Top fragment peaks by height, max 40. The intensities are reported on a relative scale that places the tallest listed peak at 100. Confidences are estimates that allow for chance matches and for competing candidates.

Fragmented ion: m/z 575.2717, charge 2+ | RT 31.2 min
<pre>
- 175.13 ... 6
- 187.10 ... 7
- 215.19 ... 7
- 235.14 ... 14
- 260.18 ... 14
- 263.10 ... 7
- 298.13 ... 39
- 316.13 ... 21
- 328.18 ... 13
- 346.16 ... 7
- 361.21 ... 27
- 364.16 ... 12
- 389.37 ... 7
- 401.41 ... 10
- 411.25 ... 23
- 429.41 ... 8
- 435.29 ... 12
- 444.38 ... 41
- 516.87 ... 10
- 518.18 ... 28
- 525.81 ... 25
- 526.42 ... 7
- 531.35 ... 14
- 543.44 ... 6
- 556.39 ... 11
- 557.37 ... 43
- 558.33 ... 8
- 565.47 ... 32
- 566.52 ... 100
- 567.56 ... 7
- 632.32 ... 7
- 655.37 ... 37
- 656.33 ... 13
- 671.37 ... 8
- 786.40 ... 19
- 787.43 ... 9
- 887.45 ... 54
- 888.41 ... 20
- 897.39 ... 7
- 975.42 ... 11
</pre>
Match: VYTMHEVDR
Probability correct: 99%
Close rivals: nothing close
PTMs: none
Chemical formula: C49H76N14O16S
Calculated mass: 1148.5284 Da
Mass error: +0.4 ppm
Explained intensity: 60%
Source protein: Arginase (HNR31_003065, A0A7V9Z963)
Residues: 193-201
Taxon: Thermaerobacillus caldiproteolyticus
Neutral mass: 1148.529 Da
Residues the ladder does not order: V7-D8
Fragment annotation:
<pre>
- 175.13 ... 6 y1
- 187.10 ... 7 none
- 215.19 ... 7 none
- 235.14 ... 14 a2
- 260.18 ... 14 none
- 263.10 ... 7 b2
- 298.13 ... 39 none
- 316.13 ... 21 none
- 328.18 ... 13 y5^2
- 346.16 ... 7 b3-H2O
- 361.21 ... 27 none
- 364.16 ... 12 b3
- 389.37 ... 7 y3
- 401.41 ... 10 none
- 411.25 ... 23 none
- 429.41 ... 8 none
- 435.29 ... 12 y7-H2O^2
- 444.38 ... 41 y7^2
- 516.87 ... 10 y8-H2O^2
- 518.18 ... 28 y4
- 525.81 ... 25 y8^2
- 526.42 ... 7 none
- 531.35 ... 14 none
- 543.44 ... 6 none
- 556.39 ... 11 none
- 557.37 ... 43 none
- 558.33 ... 8 none
- 565.47 ... 32 none
- 566.52 ... 100 precursor-H2O^2
- 567.56 ... 7 none
- 632.32 ... 7 b5
- 655.37 ... 37 y5
- 656.33 ... 13 y5 isotope
- 671.37 ... 8 none
- 786.40 ... 19 y6
- 787.43 ... 9 y6 isotope
- 887.45 ... 54 y7
- 888.41 ... 20 y7 isotope
- 897.39 ... 7 none
- 975.42 ... 11 b8
</pre>

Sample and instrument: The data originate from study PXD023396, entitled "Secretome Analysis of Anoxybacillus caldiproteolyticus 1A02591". Biological source: Thermaerobacillus caldiproteolyticus. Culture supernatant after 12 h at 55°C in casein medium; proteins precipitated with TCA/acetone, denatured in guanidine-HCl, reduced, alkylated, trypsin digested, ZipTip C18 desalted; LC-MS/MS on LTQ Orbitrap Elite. Protein digestion was performed with trypsin. Data were collected with CID fragmentation on LTQ Orbitrap Elite. Expect fragment mass errors of up to 0.5 m/z.